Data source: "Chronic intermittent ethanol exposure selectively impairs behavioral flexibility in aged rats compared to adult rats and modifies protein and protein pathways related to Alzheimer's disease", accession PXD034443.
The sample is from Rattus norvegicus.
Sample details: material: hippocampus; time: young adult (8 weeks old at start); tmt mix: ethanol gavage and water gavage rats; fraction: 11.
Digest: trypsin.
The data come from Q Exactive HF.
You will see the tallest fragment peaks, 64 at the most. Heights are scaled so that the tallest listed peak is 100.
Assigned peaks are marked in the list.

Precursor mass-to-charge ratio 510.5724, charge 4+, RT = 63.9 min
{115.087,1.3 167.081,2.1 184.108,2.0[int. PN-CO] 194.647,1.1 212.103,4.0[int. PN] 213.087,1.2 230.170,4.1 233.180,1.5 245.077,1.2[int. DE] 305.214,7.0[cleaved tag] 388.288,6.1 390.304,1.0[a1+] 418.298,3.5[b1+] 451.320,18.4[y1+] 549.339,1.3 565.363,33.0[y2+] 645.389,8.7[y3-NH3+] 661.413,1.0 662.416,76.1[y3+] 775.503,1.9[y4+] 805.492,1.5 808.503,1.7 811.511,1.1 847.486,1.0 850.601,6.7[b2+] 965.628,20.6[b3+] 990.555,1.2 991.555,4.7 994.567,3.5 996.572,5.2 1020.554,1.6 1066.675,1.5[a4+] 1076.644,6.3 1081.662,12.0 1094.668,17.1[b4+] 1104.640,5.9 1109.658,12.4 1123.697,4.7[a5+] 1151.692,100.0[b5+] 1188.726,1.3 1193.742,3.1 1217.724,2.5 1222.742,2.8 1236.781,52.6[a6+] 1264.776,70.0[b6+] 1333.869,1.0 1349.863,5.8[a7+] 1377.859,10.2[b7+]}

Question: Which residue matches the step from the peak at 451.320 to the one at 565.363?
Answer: The spacing comes out at 114.043. That corresponds to asparagine (N), residue mass 114.043.

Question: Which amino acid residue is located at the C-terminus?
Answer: Lysine (K)

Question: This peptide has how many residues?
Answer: It has 10 residues.

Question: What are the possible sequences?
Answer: [TMTpro]-LK[TMTpro]DEGLLPNK[TMTpro]
Certainty: 99%

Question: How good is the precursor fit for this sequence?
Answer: The error is -0.2 ppm, given a calculated m/z of 510.5725.

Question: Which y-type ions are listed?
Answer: y1, y2, y3 and y4.

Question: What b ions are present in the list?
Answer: b1, b2, b3, b4, b5, b6 and b7.

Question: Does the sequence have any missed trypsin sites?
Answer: The enzyme failed to cut after K2, giving a count of 1.